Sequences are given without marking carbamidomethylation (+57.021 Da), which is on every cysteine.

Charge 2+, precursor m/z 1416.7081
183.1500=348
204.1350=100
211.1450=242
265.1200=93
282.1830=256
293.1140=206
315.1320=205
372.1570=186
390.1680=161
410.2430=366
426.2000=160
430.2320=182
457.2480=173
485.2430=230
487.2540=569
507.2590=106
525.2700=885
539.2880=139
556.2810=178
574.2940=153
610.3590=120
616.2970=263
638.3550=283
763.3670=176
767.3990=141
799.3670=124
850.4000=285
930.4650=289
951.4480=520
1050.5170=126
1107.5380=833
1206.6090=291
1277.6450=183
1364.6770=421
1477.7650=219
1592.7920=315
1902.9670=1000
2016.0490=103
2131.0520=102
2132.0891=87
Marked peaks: {"204.14": "y(2)+ +GK", "430.23": "y(4)+ +PE", "487.25": "y(5)+ +G", "616.30": "y(6)+ +E", "763.37": "y(7)+ +F", "850.40": "y(8)+ +S", "951.45": "y(9)+ +T", "1050.52": "y(10)+ +V", "1107.54": "y(11)+ +G", "1206.61": "y(12)+ +V", "1277.65": "y(13)+ +A", "1364.68": "y(14)+ +S", "1477.77": "y(15)+ +I", "1592.79": "y(16)+ +D", "1902.97": "y(19)+ +PNV", "2016.05": "y(20)+ +L", "2131.05": "y(21)+ +D", "293.11": "b(2)+ +EY", "390.17": "b(3)+ +P", "574.29": "b(5)+ +IA", "930.47": "b(8)+ +QDL", "372.16": "b(3)-H2O+", "485.24": "b(4)-H2O+", "556.28": "b(5)-H2O+", "799.37": "b(7)-H2O+", "265.12": "a(2)+", "183.15": "internal PI-CO", "211.15": "internal PI", "282.18": "internal PIA", "315.13": "internal AQD", "410.24": "internal PIAQ", "426.20": "internal PNVD", "525.27": "internal PIAQD", "539.29": "internal PNVDI", "638.36": "internal PIAQDL"}
Best hit: EYPIAQDLPNVDISAVGVTSFEGPEGK
Certainty: firm
Elemental formula: C126H194N30O44
Calculated mass: 2831.3865 Da
Precursor error: +5.3 ppm
Share of listed intensity explained: 94%
Bond coverage: 20 of 26
Measured neutral mass: 2831.402 Da
Stretches of unproven order: E1-Y2, I4-A5, P9-V11, P24-E25, G26-K27

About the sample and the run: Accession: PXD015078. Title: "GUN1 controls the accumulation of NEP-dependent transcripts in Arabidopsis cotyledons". Taxonomy: Arabidopsis thaliana. Conditions of this sample: strain: Col-0; genotype: wild type; material: seedlings (cotyledons); treatment: lincomycin; time: 6 days after sowing; extract: soluble protein fraction. Proteins were proteolysed with trypsin. Note that the instrument was Q Exactive.